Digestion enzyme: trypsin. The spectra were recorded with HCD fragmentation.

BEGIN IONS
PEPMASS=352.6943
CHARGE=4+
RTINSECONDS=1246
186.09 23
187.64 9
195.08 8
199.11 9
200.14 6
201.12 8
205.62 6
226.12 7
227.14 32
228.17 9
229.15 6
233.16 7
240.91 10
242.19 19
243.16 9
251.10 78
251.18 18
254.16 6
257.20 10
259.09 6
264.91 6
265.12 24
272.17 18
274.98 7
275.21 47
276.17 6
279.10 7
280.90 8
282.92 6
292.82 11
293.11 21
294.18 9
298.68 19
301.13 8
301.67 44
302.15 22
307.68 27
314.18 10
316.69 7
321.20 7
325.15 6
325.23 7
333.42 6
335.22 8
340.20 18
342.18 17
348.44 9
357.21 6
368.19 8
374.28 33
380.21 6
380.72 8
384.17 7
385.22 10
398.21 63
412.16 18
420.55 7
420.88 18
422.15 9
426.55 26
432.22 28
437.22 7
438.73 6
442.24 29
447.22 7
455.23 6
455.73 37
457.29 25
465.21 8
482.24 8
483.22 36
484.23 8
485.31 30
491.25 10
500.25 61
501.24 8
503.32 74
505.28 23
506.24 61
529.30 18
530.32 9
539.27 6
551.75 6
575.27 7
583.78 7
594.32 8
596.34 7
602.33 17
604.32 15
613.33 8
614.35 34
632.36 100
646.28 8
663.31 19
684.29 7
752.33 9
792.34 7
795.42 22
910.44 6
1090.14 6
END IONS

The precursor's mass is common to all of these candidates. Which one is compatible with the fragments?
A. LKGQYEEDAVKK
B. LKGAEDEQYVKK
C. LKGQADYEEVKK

C, peptide LKGQADYEEVKK.

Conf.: 99%
Peaks accounted for: y2 (275.21), y3 (374.28), y3^2 (187.64), y4 (503.32), y5 (632.36), y5^2 (316.69), y6 (795.42), y6^2 (398.21), y7 (910.44), y7^2 (455.73), y8^2 (491.25), y10^2 (583.78), y11^3 (432.22), b2 (242.19), b6 (613.33), y2-18 (257.20), y4-18 (485.31), y4-18^2 (243.16), y5-18 (614.35), y5-18^2 (307.68), y7-17^2 (447.22), y8-18^2 (482.24), y10-17^2 (575.27), b4-17^2 (205.62), p-17^4 (348.44), internal-KGQ (314.18), internal-EVK (357.21), internal-KGQA (385.22), internal-YEE (422.15)